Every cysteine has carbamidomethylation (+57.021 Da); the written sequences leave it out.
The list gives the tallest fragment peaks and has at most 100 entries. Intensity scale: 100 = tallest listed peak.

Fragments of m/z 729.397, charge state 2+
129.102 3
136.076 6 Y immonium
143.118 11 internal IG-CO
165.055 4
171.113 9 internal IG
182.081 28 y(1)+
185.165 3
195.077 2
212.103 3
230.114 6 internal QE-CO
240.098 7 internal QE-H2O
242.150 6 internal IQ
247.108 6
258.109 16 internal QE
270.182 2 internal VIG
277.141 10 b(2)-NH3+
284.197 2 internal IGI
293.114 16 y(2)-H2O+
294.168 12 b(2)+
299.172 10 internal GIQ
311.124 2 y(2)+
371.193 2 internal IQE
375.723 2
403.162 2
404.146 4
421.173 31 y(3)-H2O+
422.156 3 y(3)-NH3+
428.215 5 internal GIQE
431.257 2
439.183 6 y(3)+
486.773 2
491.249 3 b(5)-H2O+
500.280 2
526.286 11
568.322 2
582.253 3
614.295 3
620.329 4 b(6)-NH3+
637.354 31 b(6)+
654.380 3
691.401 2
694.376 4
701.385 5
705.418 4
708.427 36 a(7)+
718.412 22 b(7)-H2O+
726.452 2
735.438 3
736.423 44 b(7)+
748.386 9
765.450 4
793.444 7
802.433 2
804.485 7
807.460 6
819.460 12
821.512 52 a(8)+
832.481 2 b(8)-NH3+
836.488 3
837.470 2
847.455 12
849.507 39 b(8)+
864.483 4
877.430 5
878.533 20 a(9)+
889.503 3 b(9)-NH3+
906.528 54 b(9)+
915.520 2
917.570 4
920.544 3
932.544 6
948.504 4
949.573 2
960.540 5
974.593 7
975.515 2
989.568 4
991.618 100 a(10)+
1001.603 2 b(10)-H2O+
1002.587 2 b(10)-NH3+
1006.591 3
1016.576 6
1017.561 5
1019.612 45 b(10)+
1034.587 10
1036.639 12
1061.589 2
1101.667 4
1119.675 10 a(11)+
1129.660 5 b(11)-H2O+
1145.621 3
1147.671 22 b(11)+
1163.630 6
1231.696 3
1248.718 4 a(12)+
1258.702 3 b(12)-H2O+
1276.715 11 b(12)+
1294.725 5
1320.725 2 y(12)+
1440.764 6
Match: HRAGSKVIGIQEY, probability 99%
Chemical formula: C64H104N20O19; Calculated monoisotopic mass: 1456.7787 Da; Explained intensity: 74%; Protein: Glutamate dehydrogenase (gdh-1, Q23621); Observed mass: 1456.779 Da; Order not fixed by the main ion series: A3-K6

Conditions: The sample originates from Caenorhabditis elegans. Sample conditions: strain: syp-4::ha(ie29); gfp::cosa-1(meIs8); genotype: HA-tagged SYP-4, GFP-tagged COSA-1; material: meiotic nuclei from germline; time: young adult (48 hours after L1); medium: peptone-enriched nematode growth medium with E. coli OP50; treatment: bait: anti-HA antibody (SYP-4::HA); extract: anti-HA immunoprecipitation, in-gel digestion. Enzyme used for proteolysis: chymotrypsin.